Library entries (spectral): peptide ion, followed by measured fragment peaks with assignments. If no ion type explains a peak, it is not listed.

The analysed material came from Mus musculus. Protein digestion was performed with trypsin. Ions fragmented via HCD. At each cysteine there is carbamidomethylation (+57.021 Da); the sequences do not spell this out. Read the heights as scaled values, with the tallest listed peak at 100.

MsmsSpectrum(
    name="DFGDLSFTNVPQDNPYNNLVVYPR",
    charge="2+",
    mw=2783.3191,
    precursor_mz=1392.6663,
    ions=[(216.098,2,"internal TN"),(226.119,2,"internal PQ"),(235.107,5,"a2"),(255.145,3,"y2-NH3"),(263.102,4,"b2"),(272.172,22,"y2"),(315.165,2,"internal TNV"),(320.125,8,"b3"),(341.145,2,"internal PQD"),(435.152,7,"b4"),(435.236,26,"y3"),(455.189,4,"internal PQDN"),(462.236,2,"internal FTNV"),(520.243,3,"a5"),(534.304,13,"y4"),(548.235,4,"b5"),(617.254,3,"b6-H2O"),(633.373,8,"y5"),(635.269,3,"b6"),(746.458,3,"y6"),(764.324,2,"b7-H2O"),(782.335,2,"b7"),(860.501,7,"y7"),(865.372,3,"b8-H2O"),(883.389,2,"b8"),(974.551,3,"y8"),(979.413,2,"b9-H2O"),(980.403,2,"b9-NH3"),(1078.484,2,"b10-H2O"),(1079.479,3,"b10-NH3"),(1096.494,5,"b10"),(1234.659,13,"y10"),(1235.662,14,"y10 13C"),(1348.704,13,"y11"),(1349.705,17,"y11 13C"),(1463.728,3,"y12"),(1464.725,4,"y12 13C"),(1671.827,4,"y14-NH3"),(1688.846,55,"y14"),(1689.842,100,"y14 13C"),(1787.900,3,"y15")]
)
Probability: 0.99

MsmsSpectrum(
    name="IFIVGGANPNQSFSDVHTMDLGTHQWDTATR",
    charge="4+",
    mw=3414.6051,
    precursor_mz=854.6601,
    ions=[(261.160,100,"b2"),(270.109,25,"internal DTA-H2O"),(288.119,13,"internal DTA"),(300.130,11,"internal GGAN"),(340.160,12,"internal PNQ"),(350.135,9,"internal FSD"),(374.243,29,"b3"),(448.252,31,"y4"),(643.317,18,"y11^2"),(876.395,16,"y15-H2O^2"),(877.413,21,"y7"),(882.066,17,"y23^3"),(885.408,14,"y15^2"),(934.944,12,"y16^2"),(1014.474,18,"y8"),(1035.969,10,"y18^2"),(1109.509,11,"y19^2"),(1153.018,17,"y20^2"),(1172.543,14,"y10"),(1208.542,13,"y21-NH3^2"),(1285.624,13,"y11"),(1322.599,20,"y23^2"),(1632.755,11,"y14")]
)
Probability: 0.99